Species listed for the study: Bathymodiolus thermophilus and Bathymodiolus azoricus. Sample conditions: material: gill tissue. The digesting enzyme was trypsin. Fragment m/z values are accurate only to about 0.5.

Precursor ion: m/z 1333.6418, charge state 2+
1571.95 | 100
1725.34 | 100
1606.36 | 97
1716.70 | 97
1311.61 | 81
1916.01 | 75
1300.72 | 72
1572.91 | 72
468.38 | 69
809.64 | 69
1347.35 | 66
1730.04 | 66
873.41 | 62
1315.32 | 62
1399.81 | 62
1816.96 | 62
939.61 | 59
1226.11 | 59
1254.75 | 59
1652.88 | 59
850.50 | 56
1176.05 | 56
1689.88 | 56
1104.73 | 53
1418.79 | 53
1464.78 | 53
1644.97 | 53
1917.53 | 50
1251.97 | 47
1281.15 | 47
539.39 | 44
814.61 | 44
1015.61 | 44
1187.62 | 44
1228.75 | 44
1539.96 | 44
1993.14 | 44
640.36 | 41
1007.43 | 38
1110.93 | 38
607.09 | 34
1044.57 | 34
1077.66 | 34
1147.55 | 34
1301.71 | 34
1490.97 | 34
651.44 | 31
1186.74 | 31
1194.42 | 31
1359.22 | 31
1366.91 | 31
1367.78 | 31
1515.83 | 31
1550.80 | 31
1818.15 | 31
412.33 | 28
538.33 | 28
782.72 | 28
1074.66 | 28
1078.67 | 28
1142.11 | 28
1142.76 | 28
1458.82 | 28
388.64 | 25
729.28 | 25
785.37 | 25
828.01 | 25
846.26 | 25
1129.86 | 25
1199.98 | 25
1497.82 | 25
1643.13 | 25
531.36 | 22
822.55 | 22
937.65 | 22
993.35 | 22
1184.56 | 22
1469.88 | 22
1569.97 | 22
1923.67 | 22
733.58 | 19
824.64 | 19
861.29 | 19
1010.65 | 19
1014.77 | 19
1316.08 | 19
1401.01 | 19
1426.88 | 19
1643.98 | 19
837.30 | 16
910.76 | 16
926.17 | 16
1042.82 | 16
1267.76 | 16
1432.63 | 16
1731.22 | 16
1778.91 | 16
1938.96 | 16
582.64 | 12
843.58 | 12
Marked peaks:
b9+	850.50
b10+	937.65
y10+	1014.77
y22-H2O++	1074.66
b12-H2O+	1077.66
b12-H2O+ iso1	1078.67
y11+	1129.86
y12+	1186.74
b14+	1267.76
y13+	1300.72
y13+ iso1	1301.71
y14+	1399.81
y14+ iso1	1401.01
y15-NH3+	1497.82
y16+	1571.95
y16+ iso1	1572.91
b18+	1652.88
y18+	1730.04
y18+ iso1	1731.22
y19+	1816.96
y19+ iso1	1818.15
y20+	1916.01
Peptide: AGDLSGYSVSSAGDVNGDGLDDLIIGAK
Est. probability: 0.90
Theoretical neutral mass: 2665.2719 Da | Explained intensity: 25% | Bond coverage: 9 of 27